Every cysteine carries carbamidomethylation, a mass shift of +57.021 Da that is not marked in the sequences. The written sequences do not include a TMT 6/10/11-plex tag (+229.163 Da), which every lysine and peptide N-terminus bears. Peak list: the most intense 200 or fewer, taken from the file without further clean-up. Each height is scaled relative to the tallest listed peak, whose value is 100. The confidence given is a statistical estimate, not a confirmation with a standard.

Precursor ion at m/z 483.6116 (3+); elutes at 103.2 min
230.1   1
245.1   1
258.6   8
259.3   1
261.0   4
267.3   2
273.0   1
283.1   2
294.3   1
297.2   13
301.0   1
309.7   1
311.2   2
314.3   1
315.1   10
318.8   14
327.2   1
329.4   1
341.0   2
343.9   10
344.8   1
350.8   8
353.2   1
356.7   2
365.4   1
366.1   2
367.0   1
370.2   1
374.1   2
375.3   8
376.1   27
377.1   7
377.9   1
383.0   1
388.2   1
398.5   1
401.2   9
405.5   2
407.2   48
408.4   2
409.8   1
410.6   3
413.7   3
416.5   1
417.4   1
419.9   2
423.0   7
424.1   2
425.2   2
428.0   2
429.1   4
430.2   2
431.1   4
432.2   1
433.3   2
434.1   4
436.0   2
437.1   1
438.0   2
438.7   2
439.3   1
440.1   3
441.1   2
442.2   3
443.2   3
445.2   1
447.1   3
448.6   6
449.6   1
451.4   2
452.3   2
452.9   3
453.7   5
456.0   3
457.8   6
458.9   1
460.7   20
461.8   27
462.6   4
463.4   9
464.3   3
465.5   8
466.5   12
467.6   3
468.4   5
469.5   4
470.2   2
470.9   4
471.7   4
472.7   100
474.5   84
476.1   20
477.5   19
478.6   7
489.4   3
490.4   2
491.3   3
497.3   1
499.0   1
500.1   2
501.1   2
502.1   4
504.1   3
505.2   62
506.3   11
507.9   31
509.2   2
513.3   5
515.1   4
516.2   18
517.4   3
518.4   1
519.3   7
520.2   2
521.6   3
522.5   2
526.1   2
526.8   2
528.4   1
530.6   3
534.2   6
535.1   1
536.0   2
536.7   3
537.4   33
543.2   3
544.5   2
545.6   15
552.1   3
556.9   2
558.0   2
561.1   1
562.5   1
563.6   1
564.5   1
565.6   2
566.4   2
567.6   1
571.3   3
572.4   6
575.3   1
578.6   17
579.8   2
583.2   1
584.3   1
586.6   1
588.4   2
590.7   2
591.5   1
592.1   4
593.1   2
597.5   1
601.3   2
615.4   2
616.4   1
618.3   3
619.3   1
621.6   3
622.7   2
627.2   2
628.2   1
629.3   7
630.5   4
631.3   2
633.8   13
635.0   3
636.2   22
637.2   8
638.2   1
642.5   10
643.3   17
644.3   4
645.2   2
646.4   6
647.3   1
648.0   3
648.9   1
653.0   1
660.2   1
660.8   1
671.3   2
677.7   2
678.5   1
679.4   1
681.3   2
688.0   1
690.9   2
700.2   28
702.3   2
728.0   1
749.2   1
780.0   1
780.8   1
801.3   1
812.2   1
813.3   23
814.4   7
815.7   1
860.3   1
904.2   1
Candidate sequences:
* DNVAALMEK - 98%
Calculated mass: 1447.8110 Da; Error: +1.3 ppm; Matched intensity: 38%; Backbone bonds with an ion: 5 of 8; Species: Mus musculus; Order not fixed by the main ion series: D1-A4
Assignments: 472.7 b7(2+), 505.2 y2, 407.2 b6(2+), 537.4 b8(2+), 700.2 b5, 376.1 y1, 813.3 b6, 636.2 y3, 477.5 precursor-H2O(3+), 318.8 y3(2+), 506.3 y2+i, 315.1 b4(2+), 375.3 y4(2+), 637.2 y3+i, 629.3 b4, 814.4 b6+i, 377.1 y1+i

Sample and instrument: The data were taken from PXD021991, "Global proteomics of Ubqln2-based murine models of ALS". Organisms in this study: Homo sapiens and Mus musculus. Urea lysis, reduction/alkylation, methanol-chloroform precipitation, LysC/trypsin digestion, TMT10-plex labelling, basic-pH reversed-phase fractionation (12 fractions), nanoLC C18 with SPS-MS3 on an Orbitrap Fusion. Sample conditions: material: hippocampus; tmt channels: Ubqln2 knockout and wild type littermates mixed; method: TMT10-plex SPS-MS3, Orbitrap Fusion; fraction: 7. Proteins were subjected to digestion with trypsin. MS/MS fragmentation: CID. Fragment tolerance: 0.5 m/z.